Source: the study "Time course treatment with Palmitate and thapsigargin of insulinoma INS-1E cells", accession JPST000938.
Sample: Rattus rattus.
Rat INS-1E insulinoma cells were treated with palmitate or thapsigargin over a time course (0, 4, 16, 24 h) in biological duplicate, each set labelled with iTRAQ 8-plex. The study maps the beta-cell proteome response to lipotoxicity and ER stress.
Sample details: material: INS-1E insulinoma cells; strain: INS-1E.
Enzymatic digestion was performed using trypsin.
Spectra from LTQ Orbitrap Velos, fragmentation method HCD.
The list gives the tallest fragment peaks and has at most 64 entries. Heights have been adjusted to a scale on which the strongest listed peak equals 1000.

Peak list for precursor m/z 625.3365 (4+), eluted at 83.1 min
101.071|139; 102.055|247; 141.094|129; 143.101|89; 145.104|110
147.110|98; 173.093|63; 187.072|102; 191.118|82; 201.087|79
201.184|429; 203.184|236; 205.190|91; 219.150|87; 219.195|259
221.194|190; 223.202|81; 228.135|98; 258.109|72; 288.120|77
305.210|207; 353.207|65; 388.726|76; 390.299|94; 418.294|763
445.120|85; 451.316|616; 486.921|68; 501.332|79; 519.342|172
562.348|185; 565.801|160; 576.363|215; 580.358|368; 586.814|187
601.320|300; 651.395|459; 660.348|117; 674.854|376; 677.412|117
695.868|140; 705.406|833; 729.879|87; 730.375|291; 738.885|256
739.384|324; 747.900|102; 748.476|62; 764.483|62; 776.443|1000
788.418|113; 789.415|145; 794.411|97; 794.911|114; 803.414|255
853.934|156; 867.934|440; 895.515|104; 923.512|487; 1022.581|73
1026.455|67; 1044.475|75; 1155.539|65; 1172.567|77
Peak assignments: 451.316 (y1); 580.358 (y2); 651.395 (y3); 764.483 (y4); 565.801 (y7++); 601.320 (y8++); 674.854 (y9++); 738.885 (y10++); 788.418 (y11++); 418.294 (b1); 519.342 (b2); 576.363 (b3); 705.406 (b4); 776.443 (b5); 923.512 (b6); 1022.581 (b7); 562.348 (y2-H2O); 729.879 (y10-H2O++); 730.375 (y10-NH3++); 501.332 (b2-H2O); 390.299 (a1); 677.412 (a4); 895.515 (a6); 173.093 (internal EA-CO); 187.072 (internal GE); 201.087 (internal EA); 228.135 (internal VQ); 258.109 (internal GEA); 288.120 (internal TGE); 101.071 (immonium Q); 102.055 (immonium E); 305.210 (cleaved tag); 739.384 (y10++ 13C)
Plausible peptides:
* [+304.2054]-ITGEAFVQFASQELAEK[+304.2054] and a sodium ion in place of a proton (+21.982 Da), position not fixed by the fragments | 90%
Observed mass: 2497.317 Da